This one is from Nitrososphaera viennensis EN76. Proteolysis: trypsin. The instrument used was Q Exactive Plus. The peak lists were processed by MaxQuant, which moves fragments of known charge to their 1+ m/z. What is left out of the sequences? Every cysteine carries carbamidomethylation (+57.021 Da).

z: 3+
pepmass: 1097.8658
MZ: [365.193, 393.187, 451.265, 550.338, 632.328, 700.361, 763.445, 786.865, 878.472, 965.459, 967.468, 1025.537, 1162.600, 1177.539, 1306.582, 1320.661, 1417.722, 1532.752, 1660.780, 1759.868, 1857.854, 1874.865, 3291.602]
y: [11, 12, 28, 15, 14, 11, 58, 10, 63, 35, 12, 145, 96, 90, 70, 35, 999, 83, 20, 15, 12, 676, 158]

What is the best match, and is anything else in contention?
FGNNQTFRPDEPSVAVDPGTHFDNVVYLR, probability 0.99

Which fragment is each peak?
y(3) 451.265, y(4) 550.338, y(6) 763.445, y(7) 878.472, y(8) 1025.537, y(9) 1162.600, y(10)++ 632.328, y(11) 1320.661, y(12) 1417.722, y(13) 1532.752, b(8) 965.459, b(10) 1177.539, b(11) 1306.582, b(15) 1660.780, b(17) 1874.865, y(12)-H2O++ 700.361, b(14)-NH3++ 786.865, b(17)-NH3 1857.854, parent 3291.602, int(PGTH) 393.187

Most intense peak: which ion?
Peak m/z 1417.722 -> y(12): the last 12 residues (PGTHFDNVVYLR), charge 1+.

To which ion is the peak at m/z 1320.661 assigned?
Assignment for m/z 1320.661: y(11), i.e. the last 11 residues (GTHFDNVVYLR), charge 1+.

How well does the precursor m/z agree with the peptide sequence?
Theoretical m/z = 1097.8654, thus error = +0.3 ppm.

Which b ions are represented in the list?
b8, b10, b11, b15 and b17.